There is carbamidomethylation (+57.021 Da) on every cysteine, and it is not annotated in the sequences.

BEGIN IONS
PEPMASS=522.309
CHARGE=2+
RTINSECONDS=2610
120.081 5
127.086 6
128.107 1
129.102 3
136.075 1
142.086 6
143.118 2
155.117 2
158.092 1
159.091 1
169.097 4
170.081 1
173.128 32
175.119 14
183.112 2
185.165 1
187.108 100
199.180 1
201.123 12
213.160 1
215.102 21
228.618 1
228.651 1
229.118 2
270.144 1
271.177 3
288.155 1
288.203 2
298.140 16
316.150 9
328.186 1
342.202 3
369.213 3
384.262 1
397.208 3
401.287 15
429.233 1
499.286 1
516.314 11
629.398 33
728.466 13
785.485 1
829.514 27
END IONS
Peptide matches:
#1 DVTVLDLLR (99%)
Modified residues: none
Calculated mass: 1042.6023 Da
Share of listed intensity explained: 89%
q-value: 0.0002
Source protein: UDP-glucuronosyltransferase (UGT1A1, A0A8V0Y9M7)
Location: 241-249
Precursor neutral mass: 1042.603 Da
Residues the ladder does not order: D1-V2
Fragment matches:
  175.119 y(1)
  288.203 y(2)
  401.287 y(3)
  516.314 y(4)
  629.398 y(5)
  728.466 y(6)
  829.514 y(7)
  215.102 b(2)
  316.150 b(3)
  158.092 y(1)-NH3
  271.177 y(2)-NH3
  384.262 y(3)-NH3
  499.286 y(4)-NH3
  298.140 b(3)-H2O
  397.208 b(4)-H2O
  187.108 a(2)
  288.155 a(3)
  173.128 internal-VT-CO
  183.112 internal-VT-H2O
  185.165 internal-VL-CO
  201.123 internal-VT
  213.160 internal-VL
  229.118 internal-LD
  328.186 internal-VLD
  342.202 internal-LDL
  429.233 internal-TVLD

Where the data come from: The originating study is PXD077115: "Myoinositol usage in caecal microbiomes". In terms of species, the sample is from Gallus gallus. Sample details: material: enrichment culture cell pellet from caecal digesta; treatment: 13C-labelled myo-inositol, 1 mM; dose: 1 mM; time: 8 hour incubation; medium: anaerobic minimal medium, 39 °C. Proteins were cut into peptides with trypsin. The instrument in this experiment was Q Exactive HF; ions were fragmented by HCD.